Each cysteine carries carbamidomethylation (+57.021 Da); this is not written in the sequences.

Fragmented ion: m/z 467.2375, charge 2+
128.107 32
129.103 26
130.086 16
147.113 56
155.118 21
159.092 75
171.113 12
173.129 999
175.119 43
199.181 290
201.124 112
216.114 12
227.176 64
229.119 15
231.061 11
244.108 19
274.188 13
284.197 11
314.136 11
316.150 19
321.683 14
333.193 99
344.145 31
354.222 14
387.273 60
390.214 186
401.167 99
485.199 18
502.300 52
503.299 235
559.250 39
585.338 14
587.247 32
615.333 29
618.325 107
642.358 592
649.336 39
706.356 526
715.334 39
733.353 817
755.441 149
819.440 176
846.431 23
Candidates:
  SIDDIGWK (99%)
PTMs: none | Formula: C42H64N10O14 | Theoretical neutral mass: 932.4603 Da | Precursor mass error: +0.1 ppm | Matched intensity: 57% | Observed mass: 932.460 Da | Residues whose order the peaks leave open: none
Assigned peaks: y1-H2O (129.103), y1-NH3 (130.086), y1 (147.113), W immonium (159.092), int IG (171.113), a2 (173.129), b2 (201.124), int GW-CO (216.114), int ID (229.119), int DD (231.061), int GW (244.108), b3 (316.150), y2 (333.193), int IDD (344.145), y3 (390.214), int DDIG (401.167), y4 (503.299), y5 (618.325), y6 (733.353), y7 (846.431)

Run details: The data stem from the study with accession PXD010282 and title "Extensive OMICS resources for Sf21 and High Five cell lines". The study's record names Spodoptera frugiperda and Trichoplusia ni. Conditions of this sample: strain: High Five; material: cells; extract: tryptic peptides, high pH reversed-phase prefractionated; method: MaxQuant Andromeda peak list, HCD FTMS. Proteins were subjected to digestion with trypsin. Fragment peaks have been charge-reduced to 1+ wherever their charge could be determined.